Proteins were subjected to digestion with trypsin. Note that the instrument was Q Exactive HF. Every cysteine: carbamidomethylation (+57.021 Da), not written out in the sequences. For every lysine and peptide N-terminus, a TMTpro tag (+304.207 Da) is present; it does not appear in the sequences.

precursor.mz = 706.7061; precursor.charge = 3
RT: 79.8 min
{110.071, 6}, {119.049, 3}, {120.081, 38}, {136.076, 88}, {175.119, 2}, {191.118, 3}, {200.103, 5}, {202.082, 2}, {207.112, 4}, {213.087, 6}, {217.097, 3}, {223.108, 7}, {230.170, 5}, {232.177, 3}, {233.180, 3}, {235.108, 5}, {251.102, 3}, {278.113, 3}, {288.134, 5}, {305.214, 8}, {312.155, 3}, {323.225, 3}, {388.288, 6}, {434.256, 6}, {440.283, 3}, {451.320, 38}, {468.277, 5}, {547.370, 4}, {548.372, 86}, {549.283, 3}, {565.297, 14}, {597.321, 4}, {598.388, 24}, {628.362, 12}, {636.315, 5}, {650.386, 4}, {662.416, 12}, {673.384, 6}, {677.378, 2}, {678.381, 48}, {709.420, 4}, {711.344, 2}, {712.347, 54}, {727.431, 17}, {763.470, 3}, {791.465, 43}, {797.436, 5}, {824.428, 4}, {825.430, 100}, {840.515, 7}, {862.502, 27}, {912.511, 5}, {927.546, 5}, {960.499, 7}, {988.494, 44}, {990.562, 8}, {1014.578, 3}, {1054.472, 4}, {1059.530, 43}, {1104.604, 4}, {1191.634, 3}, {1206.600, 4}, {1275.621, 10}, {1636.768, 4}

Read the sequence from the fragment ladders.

The 3+ precursor ion, m/z 706.7061, has neutral mass 2117.096 Da.

y series from the C-terminal end, starting value H2O + H+ (19.018):
y1 451.320: +432.302 = K(+304.21)
y2 548.372: +97.052 = P
y3 662.416: +114.044 = N
y5 912.511: +250.095 = a gap that may be S + Y (this step gives no order)
Difference between MH+ and the last y ion: 1205.59 = an unread stretch

The b-ion series, read from the N-terminus, with a start of 1.007 (one proton):
b1 468.277: +467.270 = Y with the terminal +304.21
b2 597.321: +129.044 = E
b3 712.347: +115.026 = D
b4 825.430: +113.083 = L/I
b5 988.494: +163.064 = Y
b6 1059.530: +71.036 = A
b7 1206.600: +147.070 = F

The steps fix YEDLYAF<250.095>NPK, where a mass stands for residues that they leave open. Any L could be I.

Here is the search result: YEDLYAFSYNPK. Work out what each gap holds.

250.095: SY, 250.095 by calculation
Whole peptide: calculated 2117.097 Da, measured 2117.096.

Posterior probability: 99%
Annotated peaks:
imm(F)	120.081
imm(Y)	136.076
internal YA-CO	207.112
internal SY-CO	223.108
internal YA	235.108
internal SY	251.102
internal YN	278.113
cleaved tag	305.214
a1	440.283
y1	451.320
b1	468.277
y2	548.372
b2	597.321
y3	662.416
b3	712.347
a4	797.436
b4	825.430
y5	912.511
a5	960.499
b5	988.494
b6	1059.530
b7	1206.600
b8-H2O	1275.621